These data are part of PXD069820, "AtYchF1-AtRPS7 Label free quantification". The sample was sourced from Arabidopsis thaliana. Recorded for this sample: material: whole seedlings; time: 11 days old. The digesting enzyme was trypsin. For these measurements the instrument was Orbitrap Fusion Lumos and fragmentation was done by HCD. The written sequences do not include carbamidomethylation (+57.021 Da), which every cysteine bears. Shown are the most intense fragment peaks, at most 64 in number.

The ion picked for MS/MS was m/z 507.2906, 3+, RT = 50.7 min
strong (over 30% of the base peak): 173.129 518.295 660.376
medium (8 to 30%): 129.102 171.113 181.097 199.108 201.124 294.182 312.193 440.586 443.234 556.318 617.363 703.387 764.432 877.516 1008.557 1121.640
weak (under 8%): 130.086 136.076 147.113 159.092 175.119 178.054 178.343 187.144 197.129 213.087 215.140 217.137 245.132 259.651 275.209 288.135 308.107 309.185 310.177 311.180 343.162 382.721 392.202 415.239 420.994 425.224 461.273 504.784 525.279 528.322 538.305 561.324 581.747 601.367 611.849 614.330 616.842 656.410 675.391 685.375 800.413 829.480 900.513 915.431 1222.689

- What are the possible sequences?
  SIPTIMIFVGGEKK (confidence 99%)

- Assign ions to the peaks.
  y1	147.113
y2	275.209
y4	461.273
y5	518.295
y5^2+	259.651
y6	617.363
y6^2+	309.185
y7	764.432
y7^2+	382.721
y8	877.516
y9	1008.557
y9^2+	504.784
y10	1121.640
y10^2+	561.324
y11	1222.689
y11^2+	611.849
y12^2+	660.376
y12^3+	440.586
b2	201.124
y1-H2O	129.102
y1-NH3	130.086
a2	173.129
internal PT-CO	171.113
internal PT-H2O	181.097
internal TI-CO	187.144
internal TI-H2O	197.129
internal PT	199.108
internal TI	215.140
internal IM-CO	217.137
internal IM	245.132
internal IPT-H2O	294.182
internal IPT	312.193
internal VGGE	343.162
internal MIF	392.202
internal PTIM	443.234
internal PTIMI	556.318
internal PTIMIF	703.387